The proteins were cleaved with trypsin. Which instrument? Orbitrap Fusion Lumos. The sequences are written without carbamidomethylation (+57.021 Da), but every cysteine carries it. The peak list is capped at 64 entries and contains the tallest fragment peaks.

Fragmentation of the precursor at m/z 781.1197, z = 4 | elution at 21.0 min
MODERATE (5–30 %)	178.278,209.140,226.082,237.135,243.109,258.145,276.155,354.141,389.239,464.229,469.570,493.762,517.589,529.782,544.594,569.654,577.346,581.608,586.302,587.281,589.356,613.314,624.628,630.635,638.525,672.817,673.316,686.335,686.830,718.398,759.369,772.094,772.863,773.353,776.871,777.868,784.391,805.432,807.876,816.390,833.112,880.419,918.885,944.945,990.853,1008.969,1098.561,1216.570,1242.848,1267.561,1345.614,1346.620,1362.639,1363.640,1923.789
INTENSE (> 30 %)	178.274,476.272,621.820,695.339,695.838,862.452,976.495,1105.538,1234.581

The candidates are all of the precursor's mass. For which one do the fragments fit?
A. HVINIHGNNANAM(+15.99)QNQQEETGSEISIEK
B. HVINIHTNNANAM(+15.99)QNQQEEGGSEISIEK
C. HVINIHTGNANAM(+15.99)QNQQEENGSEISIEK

C, i.e. HVINIHTGNANAM(+15.99)QNQQEENGSEISIEK. Ion matches (b and y): 9 for A, 9 for B and 23 for C.

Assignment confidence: confident, 99%
Identified fragments: a2 at 209.14 | b2 at 237.14 | int QN at 243.11 | y2-H2O at 258.15 | y2 at 276.16 | y3 at 389.24 | y4 at 476.27 | b9 2+ at 493.76 | b15 3+ at 544.59 | b5 at 577.35 | b11 2+ at 586.30 | b16 3+ at 587.28 | y5 at 589.36 | b12 2+ at 621.82 | y12-H2O 2+ at 672.82 | y12-NH3 2+ at 673.32 | b13-H2O 2+ at 686.34 | b13-NH3 2+ at 686.83 | b13 2+ at 695.34 | b13 2+ 13C at 695.84 | y6 at 718.40 | b14 2+ at 759.37 | parent-NH3 4+ at 776.87 | y7 at 805.43 | b15-NH3 2+ at 807.88 | b15 2+ at 816.39 | y8 at 862.45 | b16 2+ at 880.42 | y9 at 976.50 | b18 2+ at 1008.97 | y10 at 1105.54 | y11-H2O at 1216.57 | y11 at 1234.58 | y12-NH3 at 1345.61 | y12-NH3 13C at 1346.62 | y12 at 1362.64 | y12 13C at 1363.64